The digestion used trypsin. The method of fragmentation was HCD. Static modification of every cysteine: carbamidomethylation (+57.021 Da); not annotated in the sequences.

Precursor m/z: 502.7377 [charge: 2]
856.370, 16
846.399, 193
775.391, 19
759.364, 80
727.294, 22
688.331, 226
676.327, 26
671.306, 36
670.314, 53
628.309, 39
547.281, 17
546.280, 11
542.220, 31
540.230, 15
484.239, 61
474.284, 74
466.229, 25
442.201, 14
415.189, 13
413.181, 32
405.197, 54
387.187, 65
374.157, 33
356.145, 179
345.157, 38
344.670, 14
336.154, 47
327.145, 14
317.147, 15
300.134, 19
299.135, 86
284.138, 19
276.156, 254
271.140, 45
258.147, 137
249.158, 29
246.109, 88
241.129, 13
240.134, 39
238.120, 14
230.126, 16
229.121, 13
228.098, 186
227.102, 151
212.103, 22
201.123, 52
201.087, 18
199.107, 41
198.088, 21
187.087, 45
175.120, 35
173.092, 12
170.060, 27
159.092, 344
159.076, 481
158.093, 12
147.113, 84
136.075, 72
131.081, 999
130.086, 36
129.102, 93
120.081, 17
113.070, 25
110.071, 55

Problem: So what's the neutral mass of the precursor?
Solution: Subtract 1.00728 from the m/z and multiply the result by 2: 1003.461 Da.

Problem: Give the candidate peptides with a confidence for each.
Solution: SASAWPEEK (prob. 0.99)

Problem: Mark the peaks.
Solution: [(147.113, "y1"), (276.156, "y2"), (405.197, "y3"), (688.331, "y5"), (344.670, "y5(2+)"), (759.364, "y6"), (846.399, "y7"), (159.076, "b2"), (246.109, "b3"), (317.147, "b4"), (129.102, "y1-H2O"), (130.086, "y1-NH3"), (258.147, "y2-H2O"), (387.187, "y3-H2O"), (484.239, "y4-H2O"), (670.314, "y5-H2O"), (671.306, "y5-NH3"), (336.154, "y5-NH3(2+)"), (415.189, "y7-NH3(2+)"), (228.098, "b3-H2O"), (299.135, "b4-H2O"), (131.081, "a2"), (199.107, "internal-PE-CO"), (227.102, "internal-PE"), (284.138, "internal-WP"), (327.145, "internal-SAW-H2O"), (345.157, "internal-SAW"), (356.145, "internal-PEE"), (413.181, "internal-WPE"), (159.092, "imm W")]